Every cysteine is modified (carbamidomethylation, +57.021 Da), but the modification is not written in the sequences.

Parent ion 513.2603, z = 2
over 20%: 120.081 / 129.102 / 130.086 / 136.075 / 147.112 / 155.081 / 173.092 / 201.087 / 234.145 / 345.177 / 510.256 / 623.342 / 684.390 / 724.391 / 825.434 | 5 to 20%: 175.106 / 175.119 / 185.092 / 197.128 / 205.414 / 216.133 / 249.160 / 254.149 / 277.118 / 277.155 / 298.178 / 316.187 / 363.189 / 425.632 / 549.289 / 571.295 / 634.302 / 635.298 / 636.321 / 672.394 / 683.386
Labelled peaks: 173.09: a2, 825.43: y7, 201.09: b2, 234.15: y2, 510.26: y4, 129.10: y1-H2O, 120.08: imm(F), 623.34: y5, 147.11: y1, 130.09: y1-NH3, 724.39: y6, 345.18: y3-H2O, 363.19: y3, 277.12: internal FE, 216.13: y2-H2O, 298.18: internal TTL-H2O, 316.19: internal TTL
Best match: AETTLFESK (99%)
PTMs: none
Chemical formula: C45H72N10O17
Theoretical neutral mass: 1024.5077 Da
Mass error: -1.6 ppm
Bonds covered: 7 of 8
Order not fixed by the main ion series: A1-E2

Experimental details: The proteins underwent trypsin digestion. MS2 spectra: HCD, acquired on Q Exactive HF.